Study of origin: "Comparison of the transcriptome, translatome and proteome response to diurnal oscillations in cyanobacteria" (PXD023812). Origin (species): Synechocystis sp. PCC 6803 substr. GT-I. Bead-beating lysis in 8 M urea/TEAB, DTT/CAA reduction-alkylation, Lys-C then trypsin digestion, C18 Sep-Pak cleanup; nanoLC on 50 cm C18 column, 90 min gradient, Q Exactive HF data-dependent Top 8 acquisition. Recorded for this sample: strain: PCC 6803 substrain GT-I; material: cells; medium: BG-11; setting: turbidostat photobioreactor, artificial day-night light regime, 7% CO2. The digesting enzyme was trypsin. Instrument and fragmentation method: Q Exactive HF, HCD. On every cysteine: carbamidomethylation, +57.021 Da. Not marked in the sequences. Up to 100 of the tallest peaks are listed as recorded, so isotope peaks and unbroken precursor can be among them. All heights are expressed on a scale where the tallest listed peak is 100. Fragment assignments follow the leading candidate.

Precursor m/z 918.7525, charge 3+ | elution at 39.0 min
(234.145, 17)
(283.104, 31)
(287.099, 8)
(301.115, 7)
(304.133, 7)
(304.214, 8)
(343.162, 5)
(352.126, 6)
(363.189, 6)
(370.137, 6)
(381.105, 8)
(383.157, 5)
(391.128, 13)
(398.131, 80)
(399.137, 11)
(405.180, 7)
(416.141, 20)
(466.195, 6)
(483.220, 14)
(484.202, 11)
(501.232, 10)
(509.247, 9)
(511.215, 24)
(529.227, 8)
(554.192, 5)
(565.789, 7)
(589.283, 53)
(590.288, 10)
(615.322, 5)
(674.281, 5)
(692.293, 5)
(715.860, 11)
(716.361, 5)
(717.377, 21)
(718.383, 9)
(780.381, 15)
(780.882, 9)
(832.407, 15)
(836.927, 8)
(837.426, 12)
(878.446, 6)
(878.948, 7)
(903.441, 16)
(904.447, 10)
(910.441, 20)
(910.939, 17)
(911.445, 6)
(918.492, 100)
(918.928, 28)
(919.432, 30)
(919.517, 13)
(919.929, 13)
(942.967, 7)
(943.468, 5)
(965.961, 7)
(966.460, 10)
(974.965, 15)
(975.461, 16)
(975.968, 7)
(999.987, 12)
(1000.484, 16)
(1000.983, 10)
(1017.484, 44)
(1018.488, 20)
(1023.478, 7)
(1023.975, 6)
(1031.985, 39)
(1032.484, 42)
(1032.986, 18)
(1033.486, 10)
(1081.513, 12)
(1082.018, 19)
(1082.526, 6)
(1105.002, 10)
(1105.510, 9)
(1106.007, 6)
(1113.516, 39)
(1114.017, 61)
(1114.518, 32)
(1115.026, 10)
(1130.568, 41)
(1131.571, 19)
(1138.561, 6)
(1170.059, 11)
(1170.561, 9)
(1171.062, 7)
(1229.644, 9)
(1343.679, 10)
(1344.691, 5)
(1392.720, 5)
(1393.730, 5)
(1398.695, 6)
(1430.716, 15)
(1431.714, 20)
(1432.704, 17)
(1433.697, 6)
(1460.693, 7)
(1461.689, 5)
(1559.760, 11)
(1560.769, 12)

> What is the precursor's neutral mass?
With 1.00728 as the proton mass, (m/z − 1.00728) × 3 = 2753.236 Da.

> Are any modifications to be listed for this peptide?
Yes, specifically oxidation on M9.

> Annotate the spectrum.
[(234.145, "y2"), (363.189, "y3"), (589.283, "y5"), (717.377, "y6"), (832.407, "y7"), (903.441, "y8"), (1017.484, "y9"), (509.247, "y9 2+"), (1130.568, "y10"), (565.789, "y10 2+"), (1229.644, "y11"), (615.322, "y11 2+"), (1343.679, "y12"), (1430.716, "y13"), (715.860, "y13 2+"), (1559.760, "y14"), (780.381, "y14 2+"), (836.927, "y15 2+"), (910.441, "y16 2+"), (974.965, "y17 2+"), (1031.985, "y18 2+"), (1113.516, "y19 2+"), (1170.059, "y20 2+"), (301.115, "b3"), (416.141, "b4"), (529.227, "b5"), (692.293, "b6"), (878.446, "y16-CH4SO 2+"), (942.967, "y17-CH4SO 2+"), (965.961, "y17-H2O 2+"), (966.460, "y17-NH3 2+"), (999.987, "y18-CH4SO 2+"), (1023.478, "y18-NH3 2+"), (1081.513, "y19-CH4SO 2+"), (1105.002, "y19-NH3 2+"), (283.104, "b3-H2O"), (398.131, "b4-H2O"), (511.215, "b5-H2O"), (674.281, "b6-H2O"), (501.232, "a5"), (287.099, "int GND"), (343.162, "int NDL"), (391.128, "int NEM(ox)"), (554.192, "int YNEM(ox)"), (399.137, "b4-H2O isotope"), (590.288, "y5 isotope"), (716.361, "y13 2+ isotope"), (718.383, "y6 isotope"), (780.882, "y14 2+ isotope"), (837.426, "y15 2+ isotope"), (878.948, "y16-CH4SO 2+ isotope"), (904.447, "y8 isotope"), (910.939, "y16 2+ isotope"), (911.445, "y16 2+ 2nd isotope"), (943.468, "y17-CH4SO 2+ isotope"), (975.461, "y17 2+ isotope"), (975.968, "y17 2+ 2nd isotope"), (1000.484, "y18-CH4SO 2+ isotope"), (1000.983, "y18-CH4SO 2+ 2nd isotope"), (1018.488, "y9 isotope"), (1023.975, "y18-NH3 2+ isotope"), (1032.484, "y18 2+ isotope"), (1032.986, "y18 2+ 2nd isotope"), (1033.486, "y18 2+ 3rd isotope"), (1082.018, "y19-CH4SO 2+ isotope"), (1082.526, "y19-CH4SO 2+ 2nd isotope"), (1105.510, "y19-NH3 2+ isotope"), (1106.007, "y19-NH3 2+ 2nd isotope"), (1114.017, "y19 2+ isotope"), (1114.518, "y19 2+ 2nd isotope"), (1115.026, "y19 2+ 3rd isotope"), (1131.571, "y10 isotope"), (1170.561, "y20 2+ isotope"), (1171.062, "y20 2+ 2nd isotope"), (1344.691, "y12 isotope"), (1431.714, "y13 isotope"), (1560.769, "y14 isotope")]

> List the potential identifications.
EGNDLYNEM(ox)IESNVINADKPEESK, 99%

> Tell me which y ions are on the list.
y2, y3, y5, y6, y7, y8, y9, y10, y11, y12, y13, y14, y15, y16, y17, y18, y19 and y20.